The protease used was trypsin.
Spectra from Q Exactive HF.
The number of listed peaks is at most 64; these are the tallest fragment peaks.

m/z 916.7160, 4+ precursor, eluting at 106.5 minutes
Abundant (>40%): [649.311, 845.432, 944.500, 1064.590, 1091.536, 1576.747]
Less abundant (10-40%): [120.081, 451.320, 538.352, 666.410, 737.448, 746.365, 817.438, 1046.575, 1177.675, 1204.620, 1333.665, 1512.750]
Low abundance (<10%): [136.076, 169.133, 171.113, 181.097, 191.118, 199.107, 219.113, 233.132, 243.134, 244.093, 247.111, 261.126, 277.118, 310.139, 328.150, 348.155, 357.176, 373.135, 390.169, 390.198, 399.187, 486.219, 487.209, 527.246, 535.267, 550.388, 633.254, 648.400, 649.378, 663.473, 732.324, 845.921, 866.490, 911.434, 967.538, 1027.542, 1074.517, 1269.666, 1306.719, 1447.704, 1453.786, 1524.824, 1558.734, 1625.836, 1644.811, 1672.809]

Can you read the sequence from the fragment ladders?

Precursor neutral mass is 3662.835 Da (m/z 916.7160, charge state 4+).

y ladder, read from the C-terminal end, beginning with water plus a proton (19.018):
y1 451.320: +432.302 = K(+304.21)
y2 538.352: +87.032 = S
y3 666.410: +128.058 = Q
y4 737.448: +71.038 = A
y5 866.490: +129.042 = E
y6 967.538: +101.048 = T
y7 1064.590: +97.052 = P
y8 1177.675: +113.085 = L/I
y9 1306.719: +129.044 = E
y10 1453.786: +147.067 = F
y11 1524.824: +71.038 = A
From the last y ion to the intact peptide (MH+): 2139.02 = a gap (residues unknown)

b ladder as read from the N-terminus, with a proton (1.007) as the base:
b2 535.267: +534.260 = perhaps D + D, after taking off the terminal +304.21
b3 649.311: +114.044 = N
b4 746.365: +97.054 = P
b5 845.432: +99.067 = V
b6 944.500: +99.068 = V
b7 1091.536: +147.036 = M(+15.99)
b8 1204.620: +113.084 = L/I
b9 1333.665: +129.045 = E
b10 1447.704: +114.039 = N
b11 1576.747: +129.043 = E

The complement of y 1524.824 lies 563.28 from b 1576.747: a gap (residues unknown)

From these steps alone: <534.260>NPVVM[Oxidation]LENE<563.28>AFELPTEAQSK[TMTpro]. Any L could be I.

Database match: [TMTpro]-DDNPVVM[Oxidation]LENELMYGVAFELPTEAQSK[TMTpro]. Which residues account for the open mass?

534.260 = [TMTpro]-DD (calculated 534.261)
563.28 = LMYGV (calculated 563.278)
Total: 3662.834 Da calculated, 3662.835 Da from the precursor.

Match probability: 99%
Fragment annotation:
* 120.081 = imm. F
* 136.076 = imm. Y
* 171.113 = internal VA
* 181.097 = internal PT-H2O
* 191.118 = internal AF-CO
* 199.107 = internal PT
* 219.113 = internal AF
* 233.132 = internal M[Oxidation]L-CO
* 243.134 = internal LE
* 244.093 = internal EN
* 247.111 = internal VM[Oxidation]
* 261.126 = internal M[Oxidation]L
* 277.118 = internal FE
* 310.139 = internal PTE-H2O
* 328.150 = internal PTE
* 348.155 = internal AFE
* 357.176 = internal LEN
* 373.135 = internal ENE
* 390.169 = internal M[Oxidation]LE
* 399.187 = internal PTEA
* 451.320 = y1+
* 486.219 = internal LENE
* 527.246 = internal PTEAQ
* 535.267 = b2+
* 538.352 = y2+
* 648.400 = y3-H2O+
* 649.311 = b3+
* 649.378 = y3-NH3+
* 666.410 = y3+
* 737.448 = y4+
* 746.365 = b4+
* 817.438 = a5+
* 845.432 = b5+
* 866.490 = y5+
* 944.500 = b6+
* 967.538 = y6+
* 1027.542 = b7-CH4SO+
* 1046.575 = y7-H2O+
* 1064.590 = y7+
* 1074.517 = b7-NH3+
* 1091.536 = b7+
* 1177.675 = y8+
* 1204.620 = b8+
* 1269.666 = b9-CH4SO+
* 1306.719 = y9+
* 1333.665 = b9+
* 1447.704 = b10+
* 1453.786 = y10+
* 1512.750 = b11-CH4SO+
* 1524.824 = y11+
* 1558.734 = b11-H2O+
* 1576.747 = b11+
* 1625.836 = b12-CH4SO+
* 1672.809 = b12-NH3+